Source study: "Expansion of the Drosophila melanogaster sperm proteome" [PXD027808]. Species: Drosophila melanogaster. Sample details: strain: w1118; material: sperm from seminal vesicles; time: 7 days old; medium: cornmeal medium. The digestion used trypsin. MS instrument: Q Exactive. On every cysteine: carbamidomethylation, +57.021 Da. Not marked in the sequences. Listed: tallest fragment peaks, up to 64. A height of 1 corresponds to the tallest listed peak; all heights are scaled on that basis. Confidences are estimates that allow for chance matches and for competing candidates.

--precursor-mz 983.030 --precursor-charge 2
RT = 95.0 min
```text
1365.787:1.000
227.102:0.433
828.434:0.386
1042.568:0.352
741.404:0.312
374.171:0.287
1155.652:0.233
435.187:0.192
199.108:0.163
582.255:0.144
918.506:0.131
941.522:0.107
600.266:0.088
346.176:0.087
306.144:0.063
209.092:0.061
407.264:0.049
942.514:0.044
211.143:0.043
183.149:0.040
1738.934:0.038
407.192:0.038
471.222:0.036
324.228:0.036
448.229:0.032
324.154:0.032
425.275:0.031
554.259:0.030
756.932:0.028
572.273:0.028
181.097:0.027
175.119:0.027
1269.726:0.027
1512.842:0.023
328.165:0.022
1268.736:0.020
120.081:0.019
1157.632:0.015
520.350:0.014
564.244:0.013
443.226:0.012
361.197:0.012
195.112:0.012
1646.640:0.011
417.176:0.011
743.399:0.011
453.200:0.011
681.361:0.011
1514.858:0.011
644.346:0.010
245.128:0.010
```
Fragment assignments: 175.12 y1 | 361.20 y2 | 448.23 y3 | 644.35 y5 | 741.40 y6 | 828.43 y7 | 941.52 y8 | 1042.57 y9 | 1155.65 y10 | 1268.74 y11 | 1365.79 y12 | 1512.84 y13 | 756.93 y13²⁺ | 1738.93 y15 | 918.51 y16²⁺ | 227.10 b2 | 324.15 b3 | 453.20 b4 | 600.27 b5 | 209.09 b2-H2O | 306.14 b3-H2O | 435.19 b4-H2O | 582.26 b5-H2O | 199.11 a2 | 572.27 a5 | 183.15 internal PI-CO | 195.11 internal PP | 211.14 internal PI | 245.13 internal FP | 324.23 internal PIL | 374.17 internal PEF | 425.28 internal PILT | 471.22 internal PPEF | 681.36 internal PPEFPI | 120.08 imm F
Match: EPPEFPILTISPPVSWR, 99%
Molecular formula: C94H141N21O25
Calculated monoisotopic mass: 1964.0407 Da
Intensity explained: 91%
Backbone bonds with an ion: 15 of 16
Organism: Drosophila melanogaster
Order taken from the database: P13-V14